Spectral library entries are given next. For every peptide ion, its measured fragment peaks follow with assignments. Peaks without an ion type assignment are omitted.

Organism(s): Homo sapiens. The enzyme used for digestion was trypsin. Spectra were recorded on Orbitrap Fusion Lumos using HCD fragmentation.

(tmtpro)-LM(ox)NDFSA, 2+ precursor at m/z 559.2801
120.0810;88 [imm F]
159.0766;7 [y2-H2O]
177.0871;46 [y2]
202.0822;6 [ND-CO internal]
207.1129;8 [FS-CO internal]
217.0972;3 [FS-H2O internal]
230.0772;17 [ND internal]
235.1078;16 [FS internal]
262.0857;5 [M(ox)N internal]
305.2147;8 [tag ion]
306.1450;4 [y3-H2O]
324.1557;2 [y3]
332.1243;3 [DFS-H2O internal]
350.1348;2 [DFS internal]
377.1126;6 [M(ox)ND internal]
377.1457;2 [NDF internal]
390.3042;12 [a1]
418.2992;100 [b1]
501.3364;12 [b2-CH4SO]
565.3347;69 [b2]
615.3795;8 [b3-CH4SO]
651.3829;2 [a3]
679.3778;15 [b3]
730.4060;58 [b4-CH4SO]
776.3933;2 [b4-H2O]
777.3788;3 [b4-NH3]
794.4040;91 [b4]
877.4738;6 [b5-CH4SO]
913.4775;6 [a5]
941.4721;6 [b5]
ID confidence: high